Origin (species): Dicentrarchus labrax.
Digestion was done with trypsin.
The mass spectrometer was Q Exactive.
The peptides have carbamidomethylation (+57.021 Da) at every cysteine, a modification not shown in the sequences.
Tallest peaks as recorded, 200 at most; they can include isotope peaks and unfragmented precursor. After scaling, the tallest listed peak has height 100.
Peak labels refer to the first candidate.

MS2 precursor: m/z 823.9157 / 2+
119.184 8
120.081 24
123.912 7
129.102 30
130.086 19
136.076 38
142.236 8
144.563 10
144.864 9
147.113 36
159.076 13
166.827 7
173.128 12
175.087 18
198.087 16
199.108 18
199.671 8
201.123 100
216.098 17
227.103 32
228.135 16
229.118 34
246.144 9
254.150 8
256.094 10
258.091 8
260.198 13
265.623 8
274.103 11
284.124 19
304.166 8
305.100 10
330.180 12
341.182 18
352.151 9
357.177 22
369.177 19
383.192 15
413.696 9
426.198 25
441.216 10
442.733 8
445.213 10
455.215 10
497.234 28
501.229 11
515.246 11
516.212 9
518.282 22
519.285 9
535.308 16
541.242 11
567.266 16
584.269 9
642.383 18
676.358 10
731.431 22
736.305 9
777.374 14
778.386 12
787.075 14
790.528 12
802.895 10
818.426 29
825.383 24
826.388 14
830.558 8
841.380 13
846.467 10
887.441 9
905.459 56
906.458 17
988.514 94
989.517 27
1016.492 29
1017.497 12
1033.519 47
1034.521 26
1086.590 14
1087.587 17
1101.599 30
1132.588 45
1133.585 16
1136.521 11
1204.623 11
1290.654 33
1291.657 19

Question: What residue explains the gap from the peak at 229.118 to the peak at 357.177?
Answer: The gap equals 128.059 and corresponds to glutamine (Q), which has a residue mass of 128.059.

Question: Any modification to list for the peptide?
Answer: No, none.

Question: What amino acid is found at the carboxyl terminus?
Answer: K, that is, lysine.

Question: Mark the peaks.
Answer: 147.11 y1 +K, 260.20 y2 +L, 518.28 y4 +EE, 818.43 y7 +SNV, 905.46 y8 +S, 1033.52 y9 +Q, 1132.59 y10 +V, 1290.65 y12 +SA, 229.12 b2 +DL, 357.18 b3 +Q, 515.25 b5 +SA, 129.10 y1-H2O, 130.09 y1-NH3, 887.44 y8-H2O, 1016.49 y9-NH3, 426.20 b4-H2O, 497.23 b5-H2O, 201.12 a2, 519.29 y4+i, 906.46 y8+i, 1017.50 y9-NH3+i, 1034.52 y9+i, 1133.59 y10+i, 1291.66 y12+i

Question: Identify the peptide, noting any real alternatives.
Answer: DLQSAVQSSNVEELK
Conf.: 99%